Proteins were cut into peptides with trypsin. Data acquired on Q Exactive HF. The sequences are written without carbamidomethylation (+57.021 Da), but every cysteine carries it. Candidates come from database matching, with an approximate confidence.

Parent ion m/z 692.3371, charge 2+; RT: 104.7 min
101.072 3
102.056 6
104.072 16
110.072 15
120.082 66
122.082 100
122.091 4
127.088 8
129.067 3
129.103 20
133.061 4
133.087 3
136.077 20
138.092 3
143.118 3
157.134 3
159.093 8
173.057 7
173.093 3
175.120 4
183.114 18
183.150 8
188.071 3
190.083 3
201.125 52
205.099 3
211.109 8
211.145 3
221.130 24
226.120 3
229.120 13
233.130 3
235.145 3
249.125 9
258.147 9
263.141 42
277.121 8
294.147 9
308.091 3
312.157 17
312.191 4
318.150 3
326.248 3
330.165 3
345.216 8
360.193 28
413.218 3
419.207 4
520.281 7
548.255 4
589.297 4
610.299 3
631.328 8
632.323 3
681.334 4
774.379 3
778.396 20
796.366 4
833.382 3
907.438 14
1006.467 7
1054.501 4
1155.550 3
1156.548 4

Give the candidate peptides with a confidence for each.
1. EVTFEFRDPPF, secure

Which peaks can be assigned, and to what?
a1 (102.06), immonium F (120.08), a2 (201.13), b2-H2O (211.11), TF-CO internal (221.13), b2 (229.12), TF internal (249.13), y2 (263.14), FE internal (277.12), b3-H2O (312.16), b3 (330.17), y3 (360.19), FRD internal (419.21), y5 (631.33), y6 (778.40), y7 (907.44), b8-H2O (1006.47), y8 (1054.50), y9 (1155.55), y9 isotope (1156.55)

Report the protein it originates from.
40S ribosomal protein S7 (A0A4D5RIH9, Ixodes scapularis), residues 194 to 204 (not unique: other genes encoding it, 3).

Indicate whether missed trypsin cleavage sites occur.
Count: 1. Location: after R7.

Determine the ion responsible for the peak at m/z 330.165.
Peak m/z 330.165 -> b3: the first 3 residues (EVT), charge 1+.

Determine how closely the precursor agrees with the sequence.
+6.5 ppm, based on a calculated m/z of 692.3326.